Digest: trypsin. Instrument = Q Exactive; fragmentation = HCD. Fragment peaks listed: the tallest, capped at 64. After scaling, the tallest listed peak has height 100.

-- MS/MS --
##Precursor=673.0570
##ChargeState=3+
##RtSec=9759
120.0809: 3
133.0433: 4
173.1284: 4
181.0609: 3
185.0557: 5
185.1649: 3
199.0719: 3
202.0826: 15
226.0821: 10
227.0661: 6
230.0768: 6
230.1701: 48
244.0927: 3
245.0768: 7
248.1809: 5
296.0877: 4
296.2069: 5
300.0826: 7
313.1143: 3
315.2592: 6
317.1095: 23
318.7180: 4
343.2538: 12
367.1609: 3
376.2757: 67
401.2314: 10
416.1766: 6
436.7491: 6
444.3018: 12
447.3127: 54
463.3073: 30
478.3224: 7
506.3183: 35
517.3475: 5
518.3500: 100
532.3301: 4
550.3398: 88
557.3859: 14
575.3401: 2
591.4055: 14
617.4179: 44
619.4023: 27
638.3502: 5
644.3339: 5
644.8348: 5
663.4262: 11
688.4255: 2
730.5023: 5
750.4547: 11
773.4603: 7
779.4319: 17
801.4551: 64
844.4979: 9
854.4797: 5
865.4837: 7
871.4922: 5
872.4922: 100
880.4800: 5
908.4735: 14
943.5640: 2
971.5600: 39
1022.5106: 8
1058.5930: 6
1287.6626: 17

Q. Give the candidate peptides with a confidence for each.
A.
1) (+229.16)-LTIDEAVSNDLVAAK(+229.16) 99%

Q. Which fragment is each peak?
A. 872.4922 is b6+ | 518.3500 is y3+ | 376.2757 is y1+ | 801.4551 is b5+ | 447.3127 is y2+ | 230.1701 is tag ion | 617.4179 is y4+ | 971.5600 is b7+ | 317.1095 is int SND | 1287.6626 is b10+ | 202.0826 is int SN | 557.3859 is b3+ | 444.3018 is b2+ | 343.2538 is b1+ | 844.4979 is a6+ | 773.4603 is a5+ | 245.0768 is int DE | 315.2592 is a1+ | 230.0768 is int ND | 416.1766 is int VSND | 227.0661 is int DE-H2O | 1058.5930 is b8+ | 730.5023 is y5+ | 854.4797 is b6-H2O+ | 943.5640 is a7+